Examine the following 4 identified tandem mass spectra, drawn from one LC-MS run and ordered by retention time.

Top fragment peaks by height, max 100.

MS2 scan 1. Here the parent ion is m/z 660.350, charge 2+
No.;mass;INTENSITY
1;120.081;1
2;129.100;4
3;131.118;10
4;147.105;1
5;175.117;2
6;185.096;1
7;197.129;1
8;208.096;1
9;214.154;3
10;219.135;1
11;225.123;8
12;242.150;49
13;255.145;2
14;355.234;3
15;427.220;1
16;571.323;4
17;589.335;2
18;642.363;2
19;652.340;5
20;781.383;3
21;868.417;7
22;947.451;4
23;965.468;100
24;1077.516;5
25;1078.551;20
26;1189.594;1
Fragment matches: 175.12 is y(1) +R; 652.34 is y(6); 781.38 is y(7) +E; 868.42 is y(8) +S; 965.47 is y(9) +P; 1078.55 is y(10) +I; 242.15 is b(2) +LQ; 355.23 is b(3) +I; 947.45 is y(9)-H2O; 1189.59 is y(11)-NH3; 225.12 is b(2)-NH3; 214.15 is a(2); 427.22 is IPSE internal
Candidate peptides:
#1 LQIPSELGYGSR (0.98)
Bonds covered: 6 of 11

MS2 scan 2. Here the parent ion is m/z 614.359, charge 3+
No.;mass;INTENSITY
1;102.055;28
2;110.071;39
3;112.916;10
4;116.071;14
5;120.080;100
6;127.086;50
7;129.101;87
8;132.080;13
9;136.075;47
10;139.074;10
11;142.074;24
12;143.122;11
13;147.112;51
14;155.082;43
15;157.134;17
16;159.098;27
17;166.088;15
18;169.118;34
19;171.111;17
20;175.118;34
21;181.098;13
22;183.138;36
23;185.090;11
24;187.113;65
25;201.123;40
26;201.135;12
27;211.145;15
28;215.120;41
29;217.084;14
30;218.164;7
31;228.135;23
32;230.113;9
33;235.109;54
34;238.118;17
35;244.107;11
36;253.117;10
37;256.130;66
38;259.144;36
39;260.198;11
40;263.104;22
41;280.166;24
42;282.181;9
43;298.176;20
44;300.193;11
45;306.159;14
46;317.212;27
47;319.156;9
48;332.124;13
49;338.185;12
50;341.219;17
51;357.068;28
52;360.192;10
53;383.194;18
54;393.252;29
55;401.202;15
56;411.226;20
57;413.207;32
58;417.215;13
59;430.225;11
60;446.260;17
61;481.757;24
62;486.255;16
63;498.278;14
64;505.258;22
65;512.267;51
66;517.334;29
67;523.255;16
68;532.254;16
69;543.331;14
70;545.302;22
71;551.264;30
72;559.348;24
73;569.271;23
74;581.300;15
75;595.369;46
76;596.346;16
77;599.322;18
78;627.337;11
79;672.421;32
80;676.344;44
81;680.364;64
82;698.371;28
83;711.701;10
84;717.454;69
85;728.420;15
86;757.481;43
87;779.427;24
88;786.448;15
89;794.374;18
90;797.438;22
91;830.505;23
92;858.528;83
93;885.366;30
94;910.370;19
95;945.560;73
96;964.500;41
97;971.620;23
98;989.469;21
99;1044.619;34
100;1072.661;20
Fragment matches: 147.11 is y(1) +K; 517.33 is y(4) +KLE; 717.45 is y(6) +TV; 945.56 is y(8) +DL; 1044.62 is y(9) +V; 298.18 is b(3) +VPT; 512.27 is b(5) +VD; 698.37 is b(7) +VS; 797.44 is b(8) +V; 129.10 is y(1)-H2O; 300.19 is y(5)-NH3(2+); 280.17 is b(3)-H2O; 680.36 is b(7)-H2O; 779.43 is b(8)-H2O; 102.06 is imm(E)
Candidate peptides:
#1 VPTVDVSVVDLTVKLEK (0.90)
Bonds covered: 8 of 16

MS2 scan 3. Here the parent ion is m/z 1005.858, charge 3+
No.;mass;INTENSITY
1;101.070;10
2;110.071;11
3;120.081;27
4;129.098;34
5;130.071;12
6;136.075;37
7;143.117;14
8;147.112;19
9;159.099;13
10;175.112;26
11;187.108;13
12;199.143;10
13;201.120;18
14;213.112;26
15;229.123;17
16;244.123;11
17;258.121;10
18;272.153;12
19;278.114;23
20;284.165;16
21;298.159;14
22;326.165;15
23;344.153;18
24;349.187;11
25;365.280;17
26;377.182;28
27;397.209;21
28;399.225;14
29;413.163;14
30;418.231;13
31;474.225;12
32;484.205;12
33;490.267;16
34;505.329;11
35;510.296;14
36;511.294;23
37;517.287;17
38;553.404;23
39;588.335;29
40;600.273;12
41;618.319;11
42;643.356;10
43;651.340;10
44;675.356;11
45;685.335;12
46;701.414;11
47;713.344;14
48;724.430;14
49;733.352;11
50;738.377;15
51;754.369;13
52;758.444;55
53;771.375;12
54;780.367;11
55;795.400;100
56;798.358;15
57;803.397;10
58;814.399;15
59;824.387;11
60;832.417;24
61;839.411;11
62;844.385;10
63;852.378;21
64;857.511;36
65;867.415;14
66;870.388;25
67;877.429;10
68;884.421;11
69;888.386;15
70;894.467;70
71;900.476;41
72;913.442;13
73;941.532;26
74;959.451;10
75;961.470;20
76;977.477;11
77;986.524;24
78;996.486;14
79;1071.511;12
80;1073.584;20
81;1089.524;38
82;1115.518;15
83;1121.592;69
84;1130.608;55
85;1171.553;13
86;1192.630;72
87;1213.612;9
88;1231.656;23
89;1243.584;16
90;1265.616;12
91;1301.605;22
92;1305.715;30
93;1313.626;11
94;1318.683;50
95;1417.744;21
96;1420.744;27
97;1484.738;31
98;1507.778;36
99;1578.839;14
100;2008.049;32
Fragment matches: 147.11 is y(1) +K; 418.23 is y(4) +EAA; 588.34 is y(6) +AV; 701.41 is y(7) +I; 758.44 is y(8) +G; 857.51 is y(9) +V; 1073.58 is y(11) +SE; 1130.61 is y(12) +G; 1231.66 is y(13) +T; 1318.68 is y(14) +S; 1417.74 is y(15) +V; 278.11 is b(3) +GGY; 377.18 is b(4) +V; 490.27 is b(5) +L; 618.32 is b(6) +Q; 733.35 is b(7) +D; 832.42 is b(8) +V; 961.47 is b(9) +E; 1089.52 is b(10) +Q; 1301.61 is b(12) +PD; 651.34 is y(14)-NH3(2+); 1071.51 is b(10)-H2O; 349.19 is a(4); 397.21 is PDIA internal; 399.23 is EVGI internal; 510.30 is PDIAI internal; 101.07 is imm(Q); 136.08 is imm(Y)
Candidate peptides:
#1 GGYVLQDVEQPDIAIVSTGSEVGIAVEAAK (0.99)
Bonds covered: 20 of 29

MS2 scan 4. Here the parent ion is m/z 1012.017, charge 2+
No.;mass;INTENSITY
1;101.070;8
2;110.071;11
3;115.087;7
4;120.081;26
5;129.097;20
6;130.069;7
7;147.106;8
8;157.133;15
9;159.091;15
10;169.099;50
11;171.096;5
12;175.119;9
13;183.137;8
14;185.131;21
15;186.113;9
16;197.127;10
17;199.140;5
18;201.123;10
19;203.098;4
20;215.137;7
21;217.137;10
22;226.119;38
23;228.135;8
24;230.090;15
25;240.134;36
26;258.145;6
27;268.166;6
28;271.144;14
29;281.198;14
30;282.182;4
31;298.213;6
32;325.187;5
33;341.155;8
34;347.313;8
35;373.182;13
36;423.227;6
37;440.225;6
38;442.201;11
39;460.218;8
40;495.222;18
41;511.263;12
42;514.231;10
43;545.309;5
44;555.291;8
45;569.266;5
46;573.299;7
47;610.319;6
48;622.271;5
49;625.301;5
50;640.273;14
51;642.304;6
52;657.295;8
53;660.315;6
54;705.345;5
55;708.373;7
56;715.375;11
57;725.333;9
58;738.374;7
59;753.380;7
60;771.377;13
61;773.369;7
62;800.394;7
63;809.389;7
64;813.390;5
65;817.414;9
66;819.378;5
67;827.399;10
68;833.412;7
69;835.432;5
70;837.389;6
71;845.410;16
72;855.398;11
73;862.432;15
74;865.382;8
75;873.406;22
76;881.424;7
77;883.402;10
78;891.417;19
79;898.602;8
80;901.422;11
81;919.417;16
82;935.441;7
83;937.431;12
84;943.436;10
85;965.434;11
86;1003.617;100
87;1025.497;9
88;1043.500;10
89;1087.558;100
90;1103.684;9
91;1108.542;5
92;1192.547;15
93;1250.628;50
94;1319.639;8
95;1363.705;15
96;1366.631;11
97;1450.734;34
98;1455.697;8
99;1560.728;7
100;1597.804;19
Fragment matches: 175.12 is y(1) +R; 715.38 is y(5); 1087.56 is y(8) +PQF; 1250.63 is y(9) +Y; 1363.71 is y(10) +L; 1450.73 is y(11) +S; 1597.80 is y(12) +F; 201.12 is b(2) +LS; 573.30 is b(5) +PQF; 845.41 is y(6)-NH3; 555.29 is b(5)-H2O; 545.31 is a(5); 460.22 is SPQF internal; 101.07 is imm(Q); 120.08 is imm(F)
Candidate peptides:
#1 LSPQFSLYPQFTYYLR (0.99)
Bonds covered: 8 of 15

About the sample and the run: Proteolytic enzyme: trypsin.